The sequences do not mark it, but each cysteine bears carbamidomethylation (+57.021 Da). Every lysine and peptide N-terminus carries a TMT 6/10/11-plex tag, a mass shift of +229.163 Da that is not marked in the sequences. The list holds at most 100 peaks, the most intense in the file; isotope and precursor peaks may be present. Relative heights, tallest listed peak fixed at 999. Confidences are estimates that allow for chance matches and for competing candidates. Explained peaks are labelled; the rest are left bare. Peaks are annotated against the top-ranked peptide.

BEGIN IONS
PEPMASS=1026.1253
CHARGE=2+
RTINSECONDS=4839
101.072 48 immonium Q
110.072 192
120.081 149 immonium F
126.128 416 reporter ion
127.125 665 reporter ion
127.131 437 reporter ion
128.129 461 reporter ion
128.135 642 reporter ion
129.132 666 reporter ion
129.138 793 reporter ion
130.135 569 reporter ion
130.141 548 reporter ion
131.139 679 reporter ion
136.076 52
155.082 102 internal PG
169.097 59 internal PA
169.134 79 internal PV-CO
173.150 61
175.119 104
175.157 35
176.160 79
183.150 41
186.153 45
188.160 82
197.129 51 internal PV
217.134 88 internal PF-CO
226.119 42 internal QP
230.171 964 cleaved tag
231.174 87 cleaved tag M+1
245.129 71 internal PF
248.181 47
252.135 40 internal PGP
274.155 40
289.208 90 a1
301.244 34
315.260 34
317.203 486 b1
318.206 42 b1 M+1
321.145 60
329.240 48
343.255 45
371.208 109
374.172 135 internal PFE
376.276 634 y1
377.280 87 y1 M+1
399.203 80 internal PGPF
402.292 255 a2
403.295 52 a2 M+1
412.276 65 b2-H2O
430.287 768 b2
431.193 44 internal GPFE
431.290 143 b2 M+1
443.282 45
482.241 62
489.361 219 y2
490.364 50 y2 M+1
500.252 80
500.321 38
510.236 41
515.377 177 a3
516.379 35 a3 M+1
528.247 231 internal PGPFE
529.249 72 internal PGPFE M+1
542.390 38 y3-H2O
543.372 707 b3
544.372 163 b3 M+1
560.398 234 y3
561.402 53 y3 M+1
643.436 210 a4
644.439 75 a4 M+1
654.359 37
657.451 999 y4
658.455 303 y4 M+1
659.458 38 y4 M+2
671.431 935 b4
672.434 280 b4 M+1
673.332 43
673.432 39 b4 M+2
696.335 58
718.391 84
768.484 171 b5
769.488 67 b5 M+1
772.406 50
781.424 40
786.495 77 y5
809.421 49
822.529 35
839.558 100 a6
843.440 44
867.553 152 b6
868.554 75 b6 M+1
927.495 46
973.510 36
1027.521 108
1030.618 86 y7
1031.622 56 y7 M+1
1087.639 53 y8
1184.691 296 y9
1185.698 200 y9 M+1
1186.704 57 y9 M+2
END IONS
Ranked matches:
#1 SLLQPVPGPFEPAIK: 99%
Modifications: only the fixed ones
Elemental formula: C92[13C]8H161N19[15N]2O24
Intensity explained: 89%
Bond coverage: 13 of 14
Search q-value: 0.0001
Protein: Xin actin-binding repeat-containing protein 2 (Xirp2, Q4U4S6)
Protein's organism: Mus musculus
Order not fixed by the main ion series: P9-F10

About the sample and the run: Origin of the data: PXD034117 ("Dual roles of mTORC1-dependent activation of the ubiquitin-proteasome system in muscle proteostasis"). The sample material stems from Mus musculus. Sample conditions: material: skeletal muscle. Peptides were generated by digestion with trypsin. Spectrometer: Q Exactive HF.